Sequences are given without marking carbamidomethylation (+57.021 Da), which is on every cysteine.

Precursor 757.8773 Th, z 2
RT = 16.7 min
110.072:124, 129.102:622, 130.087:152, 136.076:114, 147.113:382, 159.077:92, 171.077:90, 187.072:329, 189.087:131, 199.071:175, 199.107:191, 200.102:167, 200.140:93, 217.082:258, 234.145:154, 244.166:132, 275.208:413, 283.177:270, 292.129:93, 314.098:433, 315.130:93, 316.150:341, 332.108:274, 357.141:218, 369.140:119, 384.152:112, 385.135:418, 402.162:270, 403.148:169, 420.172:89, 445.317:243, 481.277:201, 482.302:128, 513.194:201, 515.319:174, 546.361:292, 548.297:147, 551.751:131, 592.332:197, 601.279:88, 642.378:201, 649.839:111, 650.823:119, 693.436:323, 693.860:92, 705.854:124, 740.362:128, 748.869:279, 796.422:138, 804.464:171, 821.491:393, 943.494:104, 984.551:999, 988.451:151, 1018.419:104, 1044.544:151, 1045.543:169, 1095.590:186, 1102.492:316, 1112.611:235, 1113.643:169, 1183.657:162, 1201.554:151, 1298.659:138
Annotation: {"147.11": "y1 +K", "275.21": "y2 +K", "445.32": "y4 +GI", "546.36": "y5 +T", "693.44": "y6 +F", "821.49": "y7 +Q", "984.55": "y8 +Y", "1112.61": "y9 +Q", "1183.66": "y10 +A", "592.33": "y10^2+", "1298.66": "y11 +D", "649.84": "y11^2+", "217.08": "b2 +ES", "332.11": "b3 +D", "403.15": "b4 +A", "129.10": "y1-18", "130.09": "y1-17", "804.46": "y7-17", "1095.59": "y9-17", "548.30": "y9-17^2+", "199.07": "b2-18", "314.10": "b3-18", "385.14": "b4-18", "513.19": "b5-18", "189.09": "a2", "748.87": "precursor-18^2+", "159.08": "int. TG", "187.07": "int. DA", "200.10": "int. AQ", "292.13": "int. QY", "315.13": "int. DAQ", "402.16": "int. SDAQ", "136.08": "immonium Y"}
Likeliest peptide: ESDAQYQFTGIKK [very high, 99%]
Elemental formula: C67H103N17O23
Monoisotopic mass: 1513.7413 Da

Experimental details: Derived from Homo sapiens. Conditions of this sample: run type: fraction series; strain: Hep3B; material: cells; health: hepatocellular carcinoma; method: Q Exactive, data-dependent LC-MS/MS; fraction: fraction 24. The spectra were recorded with HCD fragmentation.